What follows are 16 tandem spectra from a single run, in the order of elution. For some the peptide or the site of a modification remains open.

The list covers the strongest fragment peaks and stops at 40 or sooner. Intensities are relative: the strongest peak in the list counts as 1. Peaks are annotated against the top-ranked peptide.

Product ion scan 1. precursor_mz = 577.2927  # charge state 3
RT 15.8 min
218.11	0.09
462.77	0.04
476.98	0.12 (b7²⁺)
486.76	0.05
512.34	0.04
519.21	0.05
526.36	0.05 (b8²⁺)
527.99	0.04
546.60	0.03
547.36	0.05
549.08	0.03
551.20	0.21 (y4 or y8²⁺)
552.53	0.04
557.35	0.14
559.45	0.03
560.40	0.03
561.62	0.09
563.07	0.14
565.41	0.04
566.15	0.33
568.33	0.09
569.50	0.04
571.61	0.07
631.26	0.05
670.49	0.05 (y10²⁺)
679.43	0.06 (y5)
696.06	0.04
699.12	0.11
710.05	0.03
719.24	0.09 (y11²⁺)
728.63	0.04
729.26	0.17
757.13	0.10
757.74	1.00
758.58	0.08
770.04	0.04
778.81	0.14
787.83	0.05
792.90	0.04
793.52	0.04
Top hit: RHPHTEH[Carbamidomethyl]VQQTFR
ID confidence: 70%

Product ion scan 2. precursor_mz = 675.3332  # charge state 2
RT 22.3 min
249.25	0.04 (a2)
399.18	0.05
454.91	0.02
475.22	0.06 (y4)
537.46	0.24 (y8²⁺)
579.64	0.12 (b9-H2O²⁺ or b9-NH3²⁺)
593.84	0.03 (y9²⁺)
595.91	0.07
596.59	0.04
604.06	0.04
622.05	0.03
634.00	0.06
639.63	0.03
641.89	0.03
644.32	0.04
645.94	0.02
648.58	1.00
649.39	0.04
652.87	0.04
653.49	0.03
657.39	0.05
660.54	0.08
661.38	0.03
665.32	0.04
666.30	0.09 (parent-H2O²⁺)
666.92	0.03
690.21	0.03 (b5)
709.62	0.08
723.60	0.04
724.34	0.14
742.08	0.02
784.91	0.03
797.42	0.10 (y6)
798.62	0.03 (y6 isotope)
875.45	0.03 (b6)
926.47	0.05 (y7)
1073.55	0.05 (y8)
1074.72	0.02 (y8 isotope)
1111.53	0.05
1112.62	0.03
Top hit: YIFEHK[Carbamidomethyl]GNER
ID confidence: 70%

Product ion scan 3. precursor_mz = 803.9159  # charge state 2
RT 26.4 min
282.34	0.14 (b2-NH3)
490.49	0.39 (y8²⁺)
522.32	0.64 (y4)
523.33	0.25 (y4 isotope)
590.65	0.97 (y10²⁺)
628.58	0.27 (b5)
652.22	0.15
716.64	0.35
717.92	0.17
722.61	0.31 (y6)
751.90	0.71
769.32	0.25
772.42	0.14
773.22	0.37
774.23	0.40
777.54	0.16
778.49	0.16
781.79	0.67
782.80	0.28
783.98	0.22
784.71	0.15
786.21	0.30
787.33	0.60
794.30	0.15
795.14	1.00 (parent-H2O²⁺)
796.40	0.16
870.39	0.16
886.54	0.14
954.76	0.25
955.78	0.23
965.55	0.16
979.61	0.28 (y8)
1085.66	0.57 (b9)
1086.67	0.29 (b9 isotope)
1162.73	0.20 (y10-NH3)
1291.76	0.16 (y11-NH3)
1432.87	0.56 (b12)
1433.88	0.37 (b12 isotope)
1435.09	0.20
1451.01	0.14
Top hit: [Carbamidomethyl]-LKEAETRAEFAER
ID confidence: 35%
Other contenders: LK[Carbamidomethyl]EAETRAEFAER (15%)

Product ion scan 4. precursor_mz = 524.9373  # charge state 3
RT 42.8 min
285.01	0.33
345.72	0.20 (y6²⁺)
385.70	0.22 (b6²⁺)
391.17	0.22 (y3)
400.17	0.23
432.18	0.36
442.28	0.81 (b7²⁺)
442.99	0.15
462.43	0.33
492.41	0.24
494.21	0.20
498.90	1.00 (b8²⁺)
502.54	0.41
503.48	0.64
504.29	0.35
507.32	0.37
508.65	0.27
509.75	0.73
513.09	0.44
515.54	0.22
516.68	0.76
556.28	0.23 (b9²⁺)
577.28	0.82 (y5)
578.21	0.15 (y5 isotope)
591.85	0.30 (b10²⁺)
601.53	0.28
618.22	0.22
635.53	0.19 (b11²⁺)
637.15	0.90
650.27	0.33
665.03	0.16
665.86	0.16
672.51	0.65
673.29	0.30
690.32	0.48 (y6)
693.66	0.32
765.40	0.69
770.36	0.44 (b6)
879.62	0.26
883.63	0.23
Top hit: [Carbamidomethyl]-RVAEQELLDASER
ID confidence: 50%
Other contenders: RVAE[Carbamidomethyl]QELLDASER (15%)

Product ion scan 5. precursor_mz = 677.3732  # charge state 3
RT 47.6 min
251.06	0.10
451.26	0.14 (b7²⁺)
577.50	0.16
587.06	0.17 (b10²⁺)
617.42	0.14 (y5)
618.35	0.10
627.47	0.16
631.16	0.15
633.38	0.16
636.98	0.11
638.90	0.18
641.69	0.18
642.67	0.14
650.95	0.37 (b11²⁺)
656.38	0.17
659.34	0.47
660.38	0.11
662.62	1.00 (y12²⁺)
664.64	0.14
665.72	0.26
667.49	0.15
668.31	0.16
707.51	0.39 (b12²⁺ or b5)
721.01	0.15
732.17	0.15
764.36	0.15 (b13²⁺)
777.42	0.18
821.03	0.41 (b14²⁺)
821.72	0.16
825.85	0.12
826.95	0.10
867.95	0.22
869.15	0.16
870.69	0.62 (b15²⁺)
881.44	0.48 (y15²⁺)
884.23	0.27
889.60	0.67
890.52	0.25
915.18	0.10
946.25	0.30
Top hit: LRNWHHGLSAQILNVK[Carbamidomethyl]S
ID confidence: 75%

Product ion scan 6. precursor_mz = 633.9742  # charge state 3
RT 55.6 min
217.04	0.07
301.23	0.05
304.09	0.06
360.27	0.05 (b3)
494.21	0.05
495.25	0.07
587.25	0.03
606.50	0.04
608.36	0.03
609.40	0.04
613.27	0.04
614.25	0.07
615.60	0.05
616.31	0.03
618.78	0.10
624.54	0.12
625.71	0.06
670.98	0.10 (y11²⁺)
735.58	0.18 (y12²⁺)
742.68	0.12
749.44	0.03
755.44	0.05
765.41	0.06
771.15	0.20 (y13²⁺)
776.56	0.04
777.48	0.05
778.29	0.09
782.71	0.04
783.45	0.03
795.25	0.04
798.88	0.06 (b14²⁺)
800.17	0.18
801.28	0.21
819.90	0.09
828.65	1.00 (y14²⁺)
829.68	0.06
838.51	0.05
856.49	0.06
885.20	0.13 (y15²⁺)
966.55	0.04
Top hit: MLDAEDIVNTPK[Carbamidomethyl]PDER
ID confidence: 45%
Other contenders: MLDAEDIVNTPKPD[Carbamidomethyl]ER (10%)

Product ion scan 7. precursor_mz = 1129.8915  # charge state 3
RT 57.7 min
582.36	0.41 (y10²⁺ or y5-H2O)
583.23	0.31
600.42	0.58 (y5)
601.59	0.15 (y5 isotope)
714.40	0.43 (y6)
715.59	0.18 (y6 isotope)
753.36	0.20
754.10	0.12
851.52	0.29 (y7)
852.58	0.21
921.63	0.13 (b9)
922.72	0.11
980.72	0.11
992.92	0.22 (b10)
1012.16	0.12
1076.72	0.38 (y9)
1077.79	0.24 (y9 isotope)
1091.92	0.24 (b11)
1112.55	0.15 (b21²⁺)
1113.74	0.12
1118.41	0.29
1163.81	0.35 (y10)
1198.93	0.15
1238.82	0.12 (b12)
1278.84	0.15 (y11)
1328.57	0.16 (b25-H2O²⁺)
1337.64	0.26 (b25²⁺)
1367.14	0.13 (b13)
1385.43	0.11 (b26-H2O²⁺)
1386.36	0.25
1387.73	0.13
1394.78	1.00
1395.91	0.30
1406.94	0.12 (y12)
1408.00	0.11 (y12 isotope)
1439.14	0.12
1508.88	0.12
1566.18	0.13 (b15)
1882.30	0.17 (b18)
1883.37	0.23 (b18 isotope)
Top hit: RLLGPQNAAAVFQAQNSDVQDSPQHNPEQAR as its M+1 isotope
ID confidence: 50%
Other contenders: RLLGPQNAAAVFQAQN[Deamidated]SDVQDSPQHNPEQAR (15%); RLLGPQNAAAVFQAQ[Deamidated]NSDVQDSPQHNPEQAR (5%); RLLGPQNAAAVFQAQNSDVQ[Deamidated]DSPQHNPEQAR (5%)

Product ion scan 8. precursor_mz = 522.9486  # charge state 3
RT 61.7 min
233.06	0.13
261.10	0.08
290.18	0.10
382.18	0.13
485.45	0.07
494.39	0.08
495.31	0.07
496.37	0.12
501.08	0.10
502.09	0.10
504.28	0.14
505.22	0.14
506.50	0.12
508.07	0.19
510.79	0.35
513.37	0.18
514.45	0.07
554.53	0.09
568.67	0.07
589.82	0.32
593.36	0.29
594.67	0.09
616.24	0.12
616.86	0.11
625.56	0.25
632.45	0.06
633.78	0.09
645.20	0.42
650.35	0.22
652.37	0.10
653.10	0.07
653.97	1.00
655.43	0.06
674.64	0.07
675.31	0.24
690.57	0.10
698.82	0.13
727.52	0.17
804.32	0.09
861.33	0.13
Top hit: no reliable match

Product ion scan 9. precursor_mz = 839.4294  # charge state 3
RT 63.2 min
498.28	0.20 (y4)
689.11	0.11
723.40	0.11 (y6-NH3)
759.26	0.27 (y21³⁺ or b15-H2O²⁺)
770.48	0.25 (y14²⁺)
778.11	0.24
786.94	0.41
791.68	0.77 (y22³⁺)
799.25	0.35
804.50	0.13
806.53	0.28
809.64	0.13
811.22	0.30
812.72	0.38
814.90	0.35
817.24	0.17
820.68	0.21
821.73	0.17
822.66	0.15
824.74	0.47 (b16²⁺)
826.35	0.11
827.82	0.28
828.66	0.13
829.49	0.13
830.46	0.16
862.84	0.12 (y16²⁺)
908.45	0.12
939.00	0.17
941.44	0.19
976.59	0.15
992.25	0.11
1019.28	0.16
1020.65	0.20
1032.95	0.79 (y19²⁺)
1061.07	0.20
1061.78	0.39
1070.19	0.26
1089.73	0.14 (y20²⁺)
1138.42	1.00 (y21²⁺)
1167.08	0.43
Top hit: [Carbamidomethyl]-SPPNPENIAPGYSGPLKEIPPER
ID confidence: 15%
Other contenders: SPPNPE[Carbamidomethyl]NIAPGYSGPLKEIPPER (5%); SPPNPENIAPGYSGPLK[Carbamidomethyl]EIPPER (5%)

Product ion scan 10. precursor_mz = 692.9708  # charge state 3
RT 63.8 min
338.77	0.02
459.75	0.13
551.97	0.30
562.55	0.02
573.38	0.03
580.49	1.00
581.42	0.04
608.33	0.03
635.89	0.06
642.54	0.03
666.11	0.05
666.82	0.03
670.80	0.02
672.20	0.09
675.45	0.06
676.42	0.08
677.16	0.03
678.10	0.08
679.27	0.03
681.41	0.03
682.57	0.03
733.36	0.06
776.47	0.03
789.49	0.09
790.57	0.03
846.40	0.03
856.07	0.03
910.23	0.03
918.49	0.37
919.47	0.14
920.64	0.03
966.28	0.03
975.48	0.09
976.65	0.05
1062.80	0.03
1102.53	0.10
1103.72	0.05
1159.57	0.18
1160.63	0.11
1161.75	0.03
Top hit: unidentified

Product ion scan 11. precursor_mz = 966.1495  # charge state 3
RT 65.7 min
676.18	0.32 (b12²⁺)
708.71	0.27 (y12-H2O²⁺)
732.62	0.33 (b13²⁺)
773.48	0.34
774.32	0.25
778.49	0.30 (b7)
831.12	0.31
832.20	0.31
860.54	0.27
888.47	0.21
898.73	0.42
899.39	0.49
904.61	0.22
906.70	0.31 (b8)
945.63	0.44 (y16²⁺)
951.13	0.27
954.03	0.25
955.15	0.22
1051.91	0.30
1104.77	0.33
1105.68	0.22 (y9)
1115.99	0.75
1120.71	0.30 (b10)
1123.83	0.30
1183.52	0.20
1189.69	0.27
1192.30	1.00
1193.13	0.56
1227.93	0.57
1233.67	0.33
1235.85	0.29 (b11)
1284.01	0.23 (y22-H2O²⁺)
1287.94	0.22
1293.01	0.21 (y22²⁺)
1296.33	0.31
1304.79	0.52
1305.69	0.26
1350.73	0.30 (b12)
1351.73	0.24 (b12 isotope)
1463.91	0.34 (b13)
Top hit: ALQEAHQQTLDDLQAEEDK[Carboxymethyl]VNTLTK
ID confidence: 30%
Other contenders: ALQEAHQQTLDDLQAEEDKVNTLTK[Carboxymethyl] (5%)

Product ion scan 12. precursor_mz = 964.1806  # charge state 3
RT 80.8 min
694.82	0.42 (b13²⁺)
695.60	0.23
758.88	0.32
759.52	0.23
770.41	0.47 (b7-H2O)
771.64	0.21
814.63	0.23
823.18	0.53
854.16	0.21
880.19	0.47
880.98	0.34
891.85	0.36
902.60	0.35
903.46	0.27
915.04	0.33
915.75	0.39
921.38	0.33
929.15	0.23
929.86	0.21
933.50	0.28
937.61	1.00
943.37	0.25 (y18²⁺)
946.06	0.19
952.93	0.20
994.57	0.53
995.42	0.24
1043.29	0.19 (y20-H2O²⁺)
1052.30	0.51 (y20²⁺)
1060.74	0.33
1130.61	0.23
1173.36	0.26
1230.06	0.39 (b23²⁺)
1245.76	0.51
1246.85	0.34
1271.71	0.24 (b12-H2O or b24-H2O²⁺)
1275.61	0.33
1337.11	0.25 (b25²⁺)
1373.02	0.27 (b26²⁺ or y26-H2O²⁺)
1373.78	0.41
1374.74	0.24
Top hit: KLGESC[Carbamidomethyl]IFAPAN[Deamidated]VTSEKEIQAALTLAK
ID confidence: 25%
Other contenders: KLGESC[Carbamidomethyl]IFAPANVTSEKEIQ[Deamidated]AALTLAK (15%)

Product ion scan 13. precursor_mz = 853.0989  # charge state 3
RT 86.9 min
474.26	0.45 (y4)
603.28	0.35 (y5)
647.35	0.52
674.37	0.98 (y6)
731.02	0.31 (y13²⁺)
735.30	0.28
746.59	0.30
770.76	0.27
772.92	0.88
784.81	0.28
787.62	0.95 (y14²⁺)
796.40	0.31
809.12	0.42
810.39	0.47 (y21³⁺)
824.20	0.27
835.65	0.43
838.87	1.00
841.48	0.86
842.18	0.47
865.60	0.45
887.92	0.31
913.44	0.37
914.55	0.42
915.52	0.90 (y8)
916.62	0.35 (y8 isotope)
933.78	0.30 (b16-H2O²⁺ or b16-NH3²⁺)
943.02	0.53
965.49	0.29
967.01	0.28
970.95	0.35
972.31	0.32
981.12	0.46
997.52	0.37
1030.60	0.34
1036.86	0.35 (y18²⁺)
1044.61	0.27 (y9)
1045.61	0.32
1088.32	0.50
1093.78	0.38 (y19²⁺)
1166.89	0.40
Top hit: ENKNLQQEISDLTEQIAEGGK[Carbamidomethyl]R
ID confidence: 35%

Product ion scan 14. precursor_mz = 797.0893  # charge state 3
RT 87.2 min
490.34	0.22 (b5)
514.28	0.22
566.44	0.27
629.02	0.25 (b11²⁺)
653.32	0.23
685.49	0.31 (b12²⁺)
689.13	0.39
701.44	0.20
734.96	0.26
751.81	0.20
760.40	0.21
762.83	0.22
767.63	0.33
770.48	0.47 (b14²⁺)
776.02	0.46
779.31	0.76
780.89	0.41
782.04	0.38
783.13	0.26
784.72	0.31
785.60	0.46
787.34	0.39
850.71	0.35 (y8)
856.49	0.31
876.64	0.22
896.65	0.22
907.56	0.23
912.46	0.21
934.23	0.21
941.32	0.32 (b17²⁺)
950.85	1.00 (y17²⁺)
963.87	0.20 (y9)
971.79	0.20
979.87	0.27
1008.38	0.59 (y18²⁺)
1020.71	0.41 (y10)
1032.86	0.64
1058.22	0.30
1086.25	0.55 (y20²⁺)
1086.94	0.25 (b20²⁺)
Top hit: AM[Oxidation]GVDPQQK[Carbamidomethyl]VELGIDLLAYGAK
ID confidence: 45%
Other contenders: AM[Oxidation]GVDPQQKVE[Carbamidomethyl]LGIDLLAYGAK (20%)

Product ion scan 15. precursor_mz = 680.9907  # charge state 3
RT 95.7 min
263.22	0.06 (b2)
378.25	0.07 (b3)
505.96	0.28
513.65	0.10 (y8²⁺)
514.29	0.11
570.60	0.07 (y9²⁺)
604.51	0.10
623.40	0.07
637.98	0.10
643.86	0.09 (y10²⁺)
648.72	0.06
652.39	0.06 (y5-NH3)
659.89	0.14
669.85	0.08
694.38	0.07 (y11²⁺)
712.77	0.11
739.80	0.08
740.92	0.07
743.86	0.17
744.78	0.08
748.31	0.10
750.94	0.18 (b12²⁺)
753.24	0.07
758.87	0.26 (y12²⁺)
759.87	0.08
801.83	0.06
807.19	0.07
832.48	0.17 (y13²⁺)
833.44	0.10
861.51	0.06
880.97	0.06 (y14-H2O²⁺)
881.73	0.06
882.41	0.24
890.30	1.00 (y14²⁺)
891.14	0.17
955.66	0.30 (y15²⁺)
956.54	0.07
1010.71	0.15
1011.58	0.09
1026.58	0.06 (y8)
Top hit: MMDFETFLPM[Oxidation]LQH[Carbamidomethyl]ISK
ID confidence: 45%
Other contenders: MMDFETFLP[Oxidation]MLQH[Carbamidomethyl]ISK (20%); MMDFETFLPM[Oxidation]LQHISK[Carbamidomethyl] (5%)

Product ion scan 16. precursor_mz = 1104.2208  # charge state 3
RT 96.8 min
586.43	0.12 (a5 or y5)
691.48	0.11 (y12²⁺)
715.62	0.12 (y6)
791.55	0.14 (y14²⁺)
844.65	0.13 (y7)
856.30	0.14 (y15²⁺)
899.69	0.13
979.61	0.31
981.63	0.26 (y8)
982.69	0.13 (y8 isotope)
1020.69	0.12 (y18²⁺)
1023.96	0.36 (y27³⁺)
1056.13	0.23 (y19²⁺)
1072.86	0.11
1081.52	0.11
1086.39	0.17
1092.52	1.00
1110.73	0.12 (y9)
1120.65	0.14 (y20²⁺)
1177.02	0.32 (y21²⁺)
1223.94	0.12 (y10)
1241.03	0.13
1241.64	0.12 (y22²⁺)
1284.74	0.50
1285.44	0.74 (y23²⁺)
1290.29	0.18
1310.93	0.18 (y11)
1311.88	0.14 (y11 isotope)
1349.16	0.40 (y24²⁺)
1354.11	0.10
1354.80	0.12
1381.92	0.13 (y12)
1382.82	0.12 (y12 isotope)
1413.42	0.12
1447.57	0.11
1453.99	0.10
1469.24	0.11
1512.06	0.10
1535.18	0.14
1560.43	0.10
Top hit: QIDQEKSELQ[Deamidated]ASLEEAEASLEHEEGKILR
ID confidence: 70%
Other contenders: QIDQEKSELQASLEEAEASLEHEEGKILR as its M+1 isotope (10%)

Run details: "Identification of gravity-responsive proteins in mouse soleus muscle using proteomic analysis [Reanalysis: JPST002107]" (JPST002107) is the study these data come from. Species of origin: Mus musculus. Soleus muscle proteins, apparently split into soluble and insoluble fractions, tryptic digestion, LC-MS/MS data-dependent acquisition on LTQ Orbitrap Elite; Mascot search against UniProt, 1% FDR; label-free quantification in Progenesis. The sample was digested using trypsin. The fragmentation method was CID, and the measurements were made on LTQ Orbitrap Elite. Fragment masses are of low resolution, good to about 0.5 m/z.